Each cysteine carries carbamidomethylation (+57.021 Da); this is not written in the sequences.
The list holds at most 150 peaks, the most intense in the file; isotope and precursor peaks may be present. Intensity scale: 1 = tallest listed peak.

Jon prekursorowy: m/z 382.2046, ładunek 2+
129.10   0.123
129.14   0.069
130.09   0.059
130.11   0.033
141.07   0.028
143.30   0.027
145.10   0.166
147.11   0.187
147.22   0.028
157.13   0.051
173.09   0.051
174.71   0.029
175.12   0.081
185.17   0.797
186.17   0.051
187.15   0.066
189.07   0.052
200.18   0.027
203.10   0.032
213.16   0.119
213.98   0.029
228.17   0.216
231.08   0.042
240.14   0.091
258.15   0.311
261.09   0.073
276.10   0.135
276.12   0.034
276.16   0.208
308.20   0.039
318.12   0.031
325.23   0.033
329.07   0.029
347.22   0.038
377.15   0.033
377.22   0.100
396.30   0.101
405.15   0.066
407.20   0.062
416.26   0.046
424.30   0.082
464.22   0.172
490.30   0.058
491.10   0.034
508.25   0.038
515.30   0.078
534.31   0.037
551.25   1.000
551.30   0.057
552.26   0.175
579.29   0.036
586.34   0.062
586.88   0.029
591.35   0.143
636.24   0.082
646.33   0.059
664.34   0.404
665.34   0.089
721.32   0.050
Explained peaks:
* 147.11 = y_1
* 276.16 = y_2
* 407.20 = y_3
* 464.22 = y_4
* 551.25 = y_5
* 664.34 = y_6
* 213.16 = b_2
* 129.10 = y_1-H2O
* 130.09 = y_1-NH3
* 258.15 = y_2-H2O
* 646.33 = y_6-H2O
* 185.17 = a_2
* 189.07 = internal GM
* 261.09 = internal ME
* 276.10 = internal SGM
* 405.15 = internal SGME
* 130.11 = y_1-H2O 13C
* 186.17 = a_2 13C
* 552.26 = y_5 13C
* 665.34 = y_6 13C
Peptide call: VLSGMEK
Estimated probability: 0.99
Chemical formula: C32H58N8O11S | Mass error: +0.1 ppm | Backbone bonds with an ion: 6 of 6 | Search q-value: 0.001 | Precursor neutral mass: 762.395 Da | Order not fixed by the main ion series: none

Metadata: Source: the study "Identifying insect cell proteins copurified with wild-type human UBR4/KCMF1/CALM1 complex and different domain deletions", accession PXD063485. The sample comes from Trichoplusia ni. The sample: strain: High Five cells; material: purified recombinant human UBR4/KCMF1/CALM1 complex with copurified insect proteins; extract: HisTrap affinity and size-exclusion purification. Protease used: trypsin. Tandem mass spectra were obtained on Orbitrap Exploris 480 by means of HCD fragmentation.